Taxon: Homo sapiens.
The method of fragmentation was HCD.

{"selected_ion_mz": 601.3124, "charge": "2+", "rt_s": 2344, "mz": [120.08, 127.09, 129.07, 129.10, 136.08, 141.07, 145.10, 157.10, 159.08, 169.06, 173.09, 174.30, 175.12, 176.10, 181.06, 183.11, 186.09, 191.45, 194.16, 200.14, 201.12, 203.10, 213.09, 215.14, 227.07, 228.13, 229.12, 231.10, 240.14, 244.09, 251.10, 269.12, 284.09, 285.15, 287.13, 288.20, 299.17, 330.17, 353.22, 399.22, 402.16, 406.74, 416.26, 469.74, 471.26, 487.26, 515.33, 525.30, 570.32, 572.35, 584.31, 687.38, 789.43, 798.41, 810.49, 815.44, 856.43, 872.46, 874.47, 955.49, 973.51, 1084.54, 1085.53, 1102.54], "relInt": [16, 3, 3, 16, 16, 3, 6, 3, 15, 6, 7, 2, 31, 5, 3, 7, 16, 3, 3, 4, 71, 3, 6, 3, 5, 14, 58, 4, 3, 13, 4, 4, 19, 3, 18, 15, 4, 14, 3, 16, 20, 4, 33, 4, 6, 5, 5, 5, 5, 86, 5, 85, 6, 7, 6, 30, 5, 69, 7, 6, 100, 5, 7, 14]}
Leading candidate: VETGQDGVQIR
Certainty: 99%
PTMs: none; Share of listed intensity explained: 82%; Cleavages seen: 10 of 10; Protein match: G patch domain-containing protein 4 (GPATCH4, Q5T3I0); Protein positions: 78-88; Organism: Homo sapiens; Neutral mass: 1200.610 Da
Marked peaks: int GV-CO 129.10 | int TG-H2O 141.07 | int GV 157.10 | int TG 159.08 | y1 175.12 | int GQ 186.09 | int VQ-CO 200.14 | a2 201.12 | int ET-CO 203.10 | int ET-H2O 213.09 | int VQ 228.13 | b2 229.12 | int ET 231.10 | int QD 244.09 | int TGQ-H2O 269.12 | int TGQ 287.13 | y2 288.20 | b3 330.17 | y7-H2O^2 399.22 | int TGQD 402.16 | y3 416.26 | y9^2 487.26 | y4 515.33 | y5 572.35 | y6 687.38 | y7-NH3 798.41 | y7 815.44 | y8 872.46 | y9-H2O 955.49 | y9 973.51 | y10-H2O 1084.54 | y10-H2O isotope 1085.53 | y10 1102.54